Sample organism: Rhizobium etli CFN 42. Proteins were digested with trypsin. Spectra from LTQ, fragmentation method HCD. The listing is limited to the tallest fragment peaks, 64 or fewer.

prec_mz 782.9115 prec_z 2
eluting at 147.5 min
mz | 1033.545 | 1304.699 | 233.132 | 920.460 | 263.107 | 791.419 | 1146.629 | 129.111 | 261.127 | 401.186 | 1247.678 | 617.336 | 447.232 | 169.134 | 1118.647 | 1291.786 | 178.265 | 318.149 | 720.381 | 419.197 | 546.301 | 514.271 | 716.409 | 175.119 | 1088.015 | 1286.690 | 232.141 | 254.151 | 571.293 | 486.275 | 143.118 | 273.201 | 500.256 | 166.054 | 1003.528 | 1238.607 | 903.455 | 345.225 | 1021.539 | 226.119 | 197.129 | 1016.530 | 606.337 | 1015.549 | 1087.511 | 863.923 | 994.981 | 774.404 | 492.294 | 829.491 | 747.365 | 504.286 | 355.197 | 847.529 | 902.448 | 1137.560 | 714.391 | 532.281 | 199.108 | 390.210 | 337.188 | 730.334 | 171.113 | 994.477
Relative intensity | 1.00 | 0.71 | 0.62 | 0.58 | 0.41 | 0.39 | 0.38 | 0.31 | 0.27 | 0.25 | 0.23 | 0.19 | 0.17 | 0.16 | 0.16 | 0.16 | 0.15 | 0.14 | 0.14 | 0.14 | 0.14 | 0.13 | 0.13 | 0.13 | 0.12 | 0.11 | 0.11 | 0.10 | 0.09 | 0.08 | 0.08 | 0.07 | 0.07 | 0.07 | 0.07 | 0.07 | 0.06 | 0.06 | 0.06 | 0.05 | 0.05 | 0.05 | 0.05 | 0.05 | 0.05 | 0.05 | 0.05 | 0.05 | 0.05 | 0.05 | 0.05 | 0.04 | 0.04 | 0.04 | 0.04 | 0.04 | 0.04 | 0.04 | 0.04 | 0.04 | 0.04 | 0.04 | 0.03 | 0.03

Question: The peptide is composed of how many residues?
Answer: The peptide has 14 residues.

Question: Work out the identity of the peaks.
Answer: 1033.545 [y9], 1304.699 [y12], 233.132 [a2], 920.460 [y8], 791.419 [y7], 1146.629 [y10], 261.127 [b2], 401.186 [b4-18], 1247.678 [y11], 318.149 [b3], 720.381 [y6], 419.197 [b4], 514.271 [b5-18], 175.119 [y1], 1286.690 [y12-18], 232.141 [y2], 254.151 [b3-64], 143.118 [int(IG-28)], 345.225 [y3], 197.129 [b2-64], 606.337 [y5], 774.404 [b7], 492.294 [y4], 504.286 [a5], 355.197 [b4-64], 902.448 [y8-18], 532.281 [b5], 171.113 [int(IG)]

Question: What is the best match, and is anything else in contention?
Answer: M[Oxidation]IGTILEANNFLGR
Confidence in the match: very high, 99%

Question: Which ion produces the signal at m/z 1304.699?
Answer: The peak at m/z 1304.699 is assigned to y12, which represents the last 12 residues (GTILEANNFLGR), charge 1+.

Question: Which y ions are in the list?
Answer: y1, y2, y3, y4, y5, y6, y7, y8, y9, y10, y11 and y12.

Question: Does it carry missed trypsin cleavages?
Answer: None were missed.

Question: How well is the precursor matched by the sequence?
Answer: Expected m/z 782.9112; deviation +0.3 ppm.